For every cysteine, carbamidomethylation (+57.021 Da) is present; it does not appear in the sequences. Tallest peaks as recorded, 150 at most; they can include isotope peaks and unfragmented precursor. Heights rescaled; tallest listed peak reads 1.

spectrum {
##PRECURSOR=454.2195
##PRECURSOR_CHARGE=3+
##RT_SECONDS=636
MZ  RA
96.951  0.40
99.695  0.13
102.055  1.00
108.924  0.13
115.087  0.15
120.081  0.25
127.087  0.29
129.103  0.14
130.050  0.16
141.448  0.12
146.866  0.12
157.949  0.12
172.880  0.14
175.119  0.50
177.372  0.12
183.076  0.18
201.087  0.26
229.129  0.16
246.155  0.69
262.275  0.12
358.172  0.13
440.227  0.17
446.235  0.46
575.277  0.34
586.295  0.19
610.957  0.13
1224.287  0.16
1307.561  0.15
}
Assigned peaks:
m/z 175.119: y1 +R
m/z 246.155: y2 +A
m/z 446.235: y4 +AE
m/z 575.277: y5 +E
m/z 229.129: b3^2+ +K[Carbamyl]RE
m/z 586.295: b4 +E
m/z 358.172: b5^2+ +E
m/z 440.227: b3-NH3
m/z 102.055: E immonium
Peptide: K[Carbamyl]REEEAEAEAR
Confidence in the match: weak
Runners-up: [Carbamyl]-KREEEAEAEAR, very weak
Observed mass: 1359.637 Da

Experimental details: The peptides result from digestion with trypsin. MS2 fragmentation method: HCD.